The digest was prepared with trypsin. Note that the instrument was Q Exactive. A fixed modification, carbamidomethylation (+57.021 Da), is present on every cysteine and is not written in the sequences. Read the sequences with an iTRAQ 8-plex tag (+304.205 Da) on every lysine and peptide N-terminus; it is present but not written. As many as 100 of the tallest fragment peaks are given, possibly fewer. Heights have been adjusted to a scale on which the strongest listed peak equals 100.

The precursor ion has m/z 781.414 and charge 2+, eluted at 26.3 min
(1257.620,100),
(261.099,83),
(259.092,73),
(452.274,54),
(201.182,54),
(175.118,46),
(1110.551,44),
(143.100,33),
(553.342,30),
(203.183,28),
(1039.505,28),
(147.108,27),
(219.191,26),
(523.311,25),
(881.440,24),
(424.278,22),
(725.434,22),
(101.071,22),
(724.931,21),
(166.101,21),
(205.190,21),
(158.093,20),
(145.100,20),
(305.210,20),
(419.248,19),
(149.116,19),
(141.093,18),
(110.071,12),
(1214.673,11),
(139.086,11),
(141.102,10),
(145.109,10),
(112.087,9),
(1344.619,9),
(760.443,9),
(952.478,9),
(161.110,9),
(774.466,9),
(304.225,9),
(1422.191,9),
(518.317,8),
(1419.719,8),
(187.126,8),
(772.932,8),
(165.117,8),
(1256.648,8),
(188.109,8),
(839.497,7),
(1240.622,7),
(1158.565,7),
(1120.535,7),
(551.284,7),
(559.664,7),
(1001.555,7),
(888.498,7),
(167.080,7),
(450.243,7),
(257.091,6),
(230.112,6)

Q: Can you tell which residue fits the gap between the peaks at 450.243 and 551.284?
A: With a residue mass of 101.048, threonine (T) matches the gap of 101.041.

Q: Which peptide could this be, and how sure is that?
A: FASATGATTFAGR
Reliability: confident

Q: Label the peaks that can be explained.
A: 112.087 [immonium R-NH3], 158.093 [y1-NH3], 175.118 [y1], 230.112 [internal-ASA], 305.210 [tag ion], 424.278 [a1], 450.243 [y4], 452.274 [b1], 523.311 [b2], 551.284 [y5], 881.440 [y9], 952.478 [y10], 1039.505 [y11], 1110.551 [y12]

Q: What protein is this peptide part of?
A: Small ribosomal subunit protein uS2 (LAMR1, R4L845), residues 90 to 102.

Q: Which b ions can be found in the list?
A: b1 and b2.

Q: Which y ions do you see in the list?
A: y1, y4, y5, y9, y10, y11 and y12.

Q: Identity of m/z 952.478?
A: Ion y10 is the peak at m/z 952.478: the last 10 residues (ATGATTFAGR), charge 1+.